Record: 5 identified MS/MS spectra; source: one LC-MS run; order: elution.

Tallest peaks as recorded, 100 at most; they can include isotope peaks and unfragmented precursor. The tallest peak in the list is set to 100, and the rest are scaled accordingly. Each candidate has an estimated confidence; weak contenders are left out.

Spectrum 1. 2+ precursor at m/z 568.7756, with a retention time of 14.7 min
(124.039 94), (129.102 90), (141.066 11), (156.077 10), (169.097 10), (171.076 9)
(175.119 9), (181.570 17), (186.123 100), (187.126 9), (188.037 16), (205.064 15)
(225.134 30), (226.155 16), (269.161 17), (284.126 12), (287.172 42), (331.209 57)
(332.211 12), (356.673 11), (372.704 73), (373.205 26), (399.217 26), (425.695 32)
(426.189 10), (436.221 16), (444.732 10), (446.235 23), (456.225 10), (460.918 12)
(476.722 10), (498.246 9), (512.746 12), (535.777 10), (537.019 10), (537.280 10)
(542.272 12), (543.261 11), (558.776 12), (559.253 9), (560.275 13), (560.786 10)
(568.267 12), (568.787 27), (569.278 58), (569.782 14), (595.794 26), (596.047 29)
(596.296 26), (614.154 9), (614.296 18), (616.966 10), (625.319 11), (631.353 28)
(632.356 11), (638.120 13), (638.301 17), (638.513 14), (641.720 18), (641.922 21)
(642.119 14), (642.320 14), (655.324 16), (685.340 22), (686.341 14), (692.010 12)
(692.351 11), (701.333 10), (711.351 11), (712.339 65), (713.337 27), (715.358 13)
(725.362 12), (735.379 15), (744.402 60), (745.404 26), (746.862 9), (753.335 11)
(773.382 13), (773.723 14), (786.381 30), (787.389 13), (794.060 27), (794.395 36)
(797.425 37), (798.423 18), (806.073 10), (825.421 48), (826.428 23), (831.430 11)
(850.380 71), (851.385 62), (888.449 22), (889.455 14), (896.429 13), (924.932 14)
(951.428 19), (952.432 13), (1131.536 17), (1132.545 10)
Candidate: GKTPDAMKAAM[Oxidation]
Est. probability: 99%
Close rivals: none
Peak identities:
436.22  y4+
638.30  y6+
753.34  y7+
850.38  y8+
425.70  y8++
951.43  y9+
186.12  b2+
287.17  b3+
701.33  b7+
786.38  y8-CH4SO+
169.10  b2-NH3+
269.16  b3-H2O+
187.13  b2+ 13C
787.39  y8-CH4SO+ 13C
851.39  y8+ 13C
952.43  y9+ 13C

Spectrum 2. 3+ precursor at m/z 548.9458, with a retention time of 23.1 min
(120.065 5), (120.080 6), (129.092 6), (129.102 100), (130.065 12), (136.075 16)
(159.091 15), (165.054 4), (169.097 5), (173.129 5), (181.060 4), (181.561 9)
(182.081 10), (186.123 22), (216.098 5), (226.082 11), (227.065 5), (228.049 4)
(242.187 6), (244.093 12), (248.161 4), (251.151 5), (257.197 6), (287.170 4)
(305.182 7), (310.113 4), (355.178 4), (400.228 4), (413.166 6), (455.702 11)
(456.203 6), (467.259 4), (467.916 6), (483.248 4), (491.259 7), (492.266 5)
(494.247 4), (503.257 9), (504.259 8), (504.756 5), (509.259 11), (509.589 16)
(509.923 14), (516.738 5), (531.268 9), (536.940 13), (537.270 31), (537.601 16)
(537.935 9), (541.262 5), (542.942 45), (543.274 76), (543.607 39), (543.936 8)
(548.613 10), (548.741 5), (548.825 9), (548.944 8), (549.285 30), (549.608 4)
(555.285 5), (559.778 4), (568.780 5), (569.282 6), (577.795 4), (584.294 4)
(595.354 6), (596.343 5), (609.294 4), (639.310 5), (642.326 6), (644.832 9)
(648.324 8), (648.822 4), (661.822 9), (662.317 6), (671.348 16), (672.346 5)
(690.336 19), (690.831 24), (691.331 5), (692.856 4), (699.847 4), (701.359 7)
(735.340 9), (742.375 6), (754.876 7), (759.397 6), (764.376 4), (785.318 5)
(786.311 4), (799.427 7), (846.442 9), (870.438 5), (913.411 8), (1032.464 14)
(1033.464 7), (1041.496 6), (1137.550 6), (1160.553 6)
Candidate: QDIKKPAEDEWGKT
Est. probability: 99%
Close rivals: none
Peak identities:
120.07  y1+
248.16  y2+
305.18  y3+
491.26  y4+
735.34  y6+
1032.46  y9+
516.74  y9++
1160.55  y10+
644.83  y11++
701.36  y12++
467.92  y12+++
244.09  b2+
577.80  b10++
287.17  y3-H2O+
692.86  y12-NH3++
226.08  b2-H2O+
227.07  b2-NH3+
467.26  b4-H2O+
595.35  b5-H2O+
596.34  b5-NH3+
1137.55  b10-NH3+
568.78  b10-H2O++
569.28  b10-NH3++
661.82  b11-H2O++
690.34  b12-H2O++
690.83  b12-NH3++
754.88  b13-NH3++
216.10  a2+
542.94  precursor-H2O+++
543.27  precursor-NH3+++
548.94  precursor+++
413.17  int(PAED)
159.09  imm. W
492.27  y4+ 13C
543.61  precursor-NH3+++ 13C
543.94  precursor-NH3+++ 13C2
662.32  b11-H2O++ 13C
691.33  b12-NH3++ 13C
1033.46  y9+ 13C

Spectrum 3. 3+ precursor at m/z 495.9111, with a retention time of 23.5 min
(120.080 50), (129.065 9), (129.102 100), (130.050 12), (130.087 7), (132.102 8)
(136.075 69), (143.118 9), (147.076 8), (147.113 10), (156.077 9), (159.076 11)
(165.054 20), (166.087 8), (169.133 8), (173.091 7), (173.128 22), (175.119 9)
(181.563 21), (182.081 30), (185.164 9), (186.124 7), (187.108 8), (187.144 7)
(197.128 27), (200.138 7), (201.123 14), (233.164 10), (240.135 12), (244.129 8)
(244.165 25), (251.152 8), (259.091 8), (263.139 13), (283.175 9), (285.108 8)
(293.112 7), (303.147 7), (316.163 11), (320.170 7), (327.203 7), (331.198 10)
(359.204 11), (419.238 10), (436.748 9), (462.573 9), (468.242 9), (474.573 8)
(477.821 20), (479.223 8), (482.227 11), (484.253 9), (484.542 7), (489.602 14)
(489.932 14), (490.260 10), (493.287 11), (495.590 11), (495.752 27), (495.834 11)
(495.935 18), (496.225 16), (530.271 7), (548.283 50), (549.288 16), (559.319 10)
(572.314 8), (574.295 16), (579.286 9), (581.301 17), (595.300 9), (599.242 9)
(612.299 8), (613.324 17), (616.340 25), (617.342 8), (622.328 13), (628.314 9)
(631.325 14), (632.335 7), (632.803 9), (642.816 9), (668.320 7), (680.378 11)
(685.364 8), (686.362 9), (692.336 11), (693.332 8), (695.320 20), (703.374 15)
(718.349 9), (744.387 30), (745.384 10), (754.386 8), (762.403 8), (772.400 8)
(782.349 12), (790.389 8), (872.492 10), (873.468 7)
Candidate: TTRVTGSSM[Oxidation]ERPF isolated at M+1
Est. probability: 99%
Close rivals: none
Peak identities:
166.09  y1+
263.14  y2+
419.24  y3+
548.28  y4+
695.32  y5+
782.35  y6+
692.34  y12++
359.20  b3+
559.32  b5+
616.34  b6+
703.37  b7+
530.27  y4-H2O+
718.35  y6-CH4SO+
632.80  y11-H2O++
685.36  b7-H2O+
772.40  b8-H2O+
120.08  imm. F
549.29  y4+ 13C
617.34  b6+ 13C
686.36  b7-H2O+ 13C

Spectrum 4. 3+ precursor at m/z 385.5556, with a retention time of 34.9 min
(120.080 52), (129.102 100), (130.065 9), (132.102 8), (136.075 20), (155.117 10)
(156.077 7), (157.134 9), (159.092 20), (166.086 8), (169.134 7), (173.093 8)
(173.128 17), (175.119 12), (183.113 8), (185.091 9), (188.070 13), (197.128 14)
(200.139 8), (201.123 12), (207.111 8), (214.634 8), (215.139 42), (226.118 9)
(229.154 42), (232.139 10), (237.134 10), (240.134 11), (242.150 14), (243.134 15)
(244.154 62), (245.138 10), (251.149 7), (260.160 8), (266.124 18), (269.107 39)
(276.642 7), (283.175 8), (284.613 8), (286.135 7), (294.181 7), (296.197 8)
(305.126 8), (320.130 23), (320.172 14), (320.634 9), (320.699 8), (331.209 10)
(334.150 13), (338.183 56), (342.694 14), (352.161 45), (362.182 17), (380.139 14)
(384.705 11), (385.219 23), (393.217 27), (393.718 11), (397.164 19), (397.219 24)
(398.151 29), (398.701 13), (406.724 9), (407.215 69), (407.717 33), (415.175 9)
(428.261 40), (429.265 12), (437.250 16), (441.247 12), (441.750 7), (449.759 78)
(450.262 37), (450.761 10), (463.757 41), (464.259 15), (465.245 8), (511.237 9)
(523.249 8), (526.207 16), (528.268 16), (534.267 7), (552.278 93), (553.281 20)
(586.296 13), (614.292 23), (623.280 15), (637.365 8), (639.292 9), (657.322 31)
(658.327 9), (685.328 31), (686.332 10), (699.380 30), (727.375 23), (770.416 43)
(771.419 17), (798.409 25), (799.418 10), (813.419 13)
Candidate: KAGAAERELPL
Est. probability: 99%
Close rivals: none
Peak identities:
132.10  y1+
229.15  y2+
449.76  y8++
200.14  b2+
342.69  b7++
813.42  b8+
407.22  b8++
463.76  b9++
441.25  y8-NH3++
183.11  b2-NH3+
240.13  b3-NH3+
120.08  b3-H2O++
398.70  b8-NH3++
407.72  b8++ 13C
441.75  y8-NH3++ 13C
450.26  y8++ 13C
450.76  y8++ 13C2
464.26  b9++ 13C

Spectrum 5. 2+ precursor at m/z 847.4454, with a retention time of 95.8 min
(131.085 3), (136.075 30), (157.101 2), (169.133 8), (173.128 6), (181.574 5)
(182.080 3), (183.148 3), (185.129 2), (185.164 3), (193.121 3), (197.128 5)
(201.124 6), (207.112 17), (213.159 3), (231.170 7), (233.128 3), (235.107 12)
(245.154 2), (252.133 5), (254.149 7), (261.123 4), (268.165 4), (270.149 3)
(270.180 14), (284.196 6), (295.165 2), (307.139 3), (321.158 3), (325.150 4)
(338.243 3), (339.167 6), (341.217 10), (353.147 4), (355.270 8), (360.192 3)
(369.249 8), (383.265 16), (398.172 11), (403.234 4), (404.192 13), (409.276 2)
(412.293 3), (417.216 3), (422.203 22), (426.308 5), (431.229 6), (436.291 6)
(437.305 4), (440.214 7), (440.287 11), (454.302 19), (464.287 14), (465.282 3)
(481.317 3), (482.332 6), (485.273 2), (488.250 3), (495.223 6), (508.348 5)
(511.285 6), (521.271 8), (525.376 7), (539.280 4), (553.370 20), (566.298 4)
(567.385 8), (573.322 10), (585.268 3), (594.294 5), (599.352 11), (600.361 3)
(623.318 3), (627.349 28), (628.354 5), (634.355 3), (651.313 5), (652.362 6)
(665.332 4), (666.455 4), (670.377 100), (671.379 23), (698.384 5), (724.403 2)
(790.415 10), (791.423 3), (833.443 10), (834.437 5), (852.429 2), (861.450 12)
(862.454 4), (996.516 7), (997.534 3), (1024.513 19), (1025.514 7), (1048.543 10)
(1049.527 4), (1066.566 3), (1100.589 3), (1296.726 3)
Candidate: AYYPVGPIYPPGSTVL
Est. probability: 99%
Close rivals: none
Peak identities:
231.17  y2+
573.32  y6+
670.38  y7+
833.44  y8+
1100.59  y11+
1296.73  y13+
235.11  b2+
398.17  b3+
495.22  b4+
594.29  b5+
651.31  b6+
861.45  b8+
1024.51  b9+
213.16  y2-H2O+
652.36  y7-H2O+
207.11  a2+
566.30  a5+
623.32  a6+
996.52  a9+
252.13  int(PPG)
254.15  int(PVG)
268.17  int(GPI)
339.17  int(PPGS)
360.19  int(YPV)
417.22  int(YPVG)
431.23  int(GPIY)
440.21  int(PPGST)
464.29  int(PVGPI)
539.28  int(PPGSTV)
627.35  int(PVGPIY)
136.08  imm. Y
628.35  int(PVGPIY) 13C
671.38  y7+ 13C
862.45  b8+ 13C
1025.51  b9+ 13C

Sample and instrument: Biological source: Homo sapiens. The study determines cryo-EM structures of assembled TDP-43 filaments from prefrontal cortex of individuals with type A FTLD-TDP. Mass spectrometry of the sarkosyl-insoluble, pronase-treated filament fraction was used to identify post-translational modifications of assembled TDP-43. The two runs are STAGE-tip fractions of chymotryptic digests; there is no control group. Peptides were generated by digestion with chymotrypsin. MS instrument: Orbitrap Eclipse | fragmentation: HCD.